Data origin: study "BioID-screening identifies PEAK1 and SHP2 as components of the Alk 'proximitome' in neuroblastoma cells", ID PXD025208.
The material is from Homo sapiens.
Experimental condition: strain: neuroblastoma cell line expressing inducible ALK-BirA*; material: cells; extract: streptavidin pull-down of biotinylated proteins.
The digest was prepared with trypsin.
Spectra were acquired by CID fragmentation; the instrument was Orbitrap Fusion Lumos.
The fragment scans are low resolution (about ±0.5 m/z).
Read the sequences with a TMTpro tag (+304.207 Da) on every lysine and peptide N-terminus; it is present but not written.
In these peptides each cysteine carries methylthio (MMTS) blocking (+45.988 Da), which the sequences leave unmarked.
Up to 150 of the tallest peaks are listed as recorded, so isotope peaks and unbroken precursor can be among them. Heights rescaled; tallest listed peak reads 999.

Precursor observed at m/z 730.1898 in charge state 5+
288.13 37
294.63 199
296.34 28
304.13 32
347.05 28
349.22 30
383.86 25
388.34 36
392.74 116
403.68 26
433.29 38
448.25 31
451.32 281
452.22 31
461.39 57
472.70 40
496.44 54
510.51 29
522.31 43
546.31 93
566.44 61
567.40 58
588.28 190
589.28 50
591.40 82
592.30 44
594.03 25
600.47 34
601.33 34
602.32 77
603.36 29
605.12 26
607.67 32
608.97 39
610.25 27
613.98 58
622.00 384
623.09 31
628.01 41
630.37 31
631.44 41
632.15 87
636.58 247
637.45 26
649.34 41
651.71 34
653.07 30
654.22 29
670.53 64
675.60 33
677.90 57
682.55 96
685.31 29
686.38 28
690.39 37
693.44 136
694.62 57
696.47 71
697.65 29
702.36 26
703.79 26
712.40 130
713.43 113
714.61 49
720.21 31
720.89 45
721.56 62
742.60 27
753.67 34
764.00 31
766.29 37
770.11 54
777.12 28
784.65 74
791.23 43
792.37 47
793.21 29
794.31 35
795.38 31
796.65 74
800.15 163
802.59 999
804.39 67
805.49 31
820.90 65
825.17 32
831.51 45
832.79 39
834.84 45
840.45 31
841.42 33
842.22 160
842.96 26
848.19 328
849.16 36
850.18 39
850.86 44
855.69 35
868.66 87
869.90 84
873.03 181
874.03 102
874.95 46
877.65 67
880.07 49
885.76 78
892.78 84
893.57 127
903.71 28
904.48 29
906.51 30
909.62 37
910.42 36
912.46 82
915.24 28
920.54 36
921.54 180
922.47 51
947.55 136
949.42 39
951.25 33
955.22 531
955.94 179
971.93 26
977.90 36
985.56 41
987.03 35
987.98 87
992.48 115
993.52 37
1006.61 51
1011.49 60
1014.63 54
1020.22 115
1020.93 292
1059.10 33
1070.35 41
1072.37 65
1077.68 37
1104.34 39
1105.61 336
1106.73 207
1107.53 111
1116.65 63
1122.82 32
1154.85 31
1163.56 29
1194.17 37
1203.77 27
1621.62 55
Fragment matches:
m/z 451.32: y(1) +K
m/z 588.28: y(2) +H
m/z 294.63: y(2)++
m/z 392.74: y(4)++ +PV
m/z 947.55: y(13)++
m/z 632.15: y(13)+++
m/z 802.59: y(18)+++
m/z 848.19: y(19)+++ +H
m/z 546.31: b(2) +QL
m/z 693.44: b(3) +F
m/z 921.54: b(5) +LD
m/z 992.48: b(6) +A
m/z 1105.61: b(7) +I
m/z 622.00: b(8)++ +H
m/z 912.46: b(21)+++
m/z 955.22: b(22)+++ +E
m/z 904.48: b(5)-NH3
m/z 893.57: a(5)
m/z 868.66: b(13)-H2O++ or b(20)+++
m/z 452.22: y(1) M+1
m/z 589.28: y(2) M+1
m/z 694.62: b(3) M+1
m/z 922.47: b(5) M+1
m/z 993.52: b(6) M+1
m/z 1106.73: b(7) M+1
Candidate: QLFLDAIHPTEAIFSEDRNTMEPVHK (prob. 0.99)
Modified residues: only the fixed ones | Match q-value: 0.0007 | Species: Homo sapiens